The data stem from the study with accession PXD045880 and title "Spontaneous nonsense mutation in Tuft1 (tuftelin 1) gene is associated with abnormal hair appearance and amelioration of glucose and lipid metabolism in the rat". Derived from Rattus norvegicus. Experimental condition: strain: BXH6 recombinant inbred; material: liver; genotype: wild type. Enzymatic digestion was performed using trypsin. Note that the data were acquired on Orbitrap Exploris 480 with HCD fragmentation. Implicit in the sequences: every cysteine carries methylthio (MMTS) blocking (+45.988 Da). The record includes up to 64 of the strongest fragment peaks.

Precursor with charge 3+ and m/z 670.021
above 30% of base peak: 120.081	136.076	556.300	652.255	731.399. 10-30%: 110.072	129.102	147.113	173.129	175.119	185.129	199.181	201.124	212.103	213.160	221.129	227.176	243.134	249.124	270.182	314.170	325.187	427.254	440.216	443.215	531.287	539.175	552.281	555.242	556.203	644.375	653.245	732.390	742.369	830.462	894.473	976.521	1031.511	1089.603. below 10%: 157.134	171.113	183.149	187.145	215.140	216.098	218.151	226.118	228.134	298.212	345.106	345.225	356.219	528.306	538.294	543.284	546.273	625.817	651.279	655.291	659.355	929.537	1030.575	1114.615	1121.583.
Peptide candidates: {"IALPEEFSQVYSLADGIR": "near certain, 99%"}
Elemental formula: C91H142N22O29; Backbone bonds with an ion: 9 of 17; Neutral mass: 2007.041 Da; Stretches of unproven order: I1-A2, P4-S8, Q9-V10, A14-D15, G16-I17
Fragment annotation: {"120.08": "imm(F)", "136.08": "imm(Y)", "157.13": "a2", "175.12": "y1", "185.13": "b2", "298.21": "b3", "345.23": "y3", "531.29": "y5", "644.38": "y6", "731.40": "y7", "894.47": "y8", "976.52": "y9-NH3", "1121.58": "y10"}